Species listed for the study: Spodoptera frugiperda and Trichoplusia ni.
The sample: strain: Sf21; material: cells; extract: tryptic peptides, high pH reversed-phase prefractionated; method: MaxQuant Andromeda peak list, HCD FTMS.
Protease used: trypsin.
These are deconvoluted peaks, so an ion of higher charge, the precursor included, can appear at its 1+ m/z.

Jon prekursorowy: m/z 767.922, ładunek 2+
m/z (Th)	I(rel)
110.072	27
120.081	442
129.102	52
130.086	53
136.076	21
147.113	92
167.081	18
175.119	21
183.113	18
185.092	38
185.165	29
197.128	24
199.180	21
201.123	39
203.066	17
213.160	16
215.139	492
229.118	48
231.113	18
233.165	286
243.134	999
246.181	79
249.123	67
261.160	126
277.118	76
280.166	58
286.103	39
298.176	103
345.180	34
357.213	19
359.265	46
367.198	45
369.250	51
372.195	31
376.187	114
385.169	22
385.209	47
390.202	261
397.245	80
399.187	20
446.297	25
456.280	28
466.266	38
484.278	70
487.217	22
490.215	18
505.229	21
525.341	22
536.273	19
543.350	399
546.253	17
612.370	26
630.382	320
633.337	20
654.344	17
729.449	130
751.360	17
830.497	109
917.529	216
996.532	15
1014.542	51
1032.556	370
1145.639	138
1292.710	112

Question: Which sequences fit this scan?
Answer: IEFLDSTVSPSLVK
How sure: 99%

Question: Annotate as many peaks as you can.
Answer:
243.134	b2
215.139	a2
120.081	imm F
543.350	y5
1032.556	y10
630.382	y6
233.165	FL-28 internal
390.202	b3
917.529	y9
1145.639	y11
729.449	y7
261.160	FL internal
376.187	FLD internal
1292.710	y12
830.497	y8
298.176	PSL internal
147.113	y1
397.245	PSLV internal
246.181	y2
277.118	EF internal
249.123	EF-28 internal
280.166	PSL-18 internal
130.086	y1-17
129.102	y1-18
1014.542	y10-18
229.118	LD internal
385.209	TVSP internal
359.265	y3
201.123	TV internal
185.092	SP internal
372.195	b3-18
185.165	LV-28 internal
612.370	y6-18
446.297	y4
525.341	y5-18
505.229	EFLD internal
167.081	SP-18 internal
183.113	TV-18 internal
203.066	DS internal
213.160	LV internal

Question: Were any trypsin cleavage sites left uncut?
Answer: Missed sites: 0.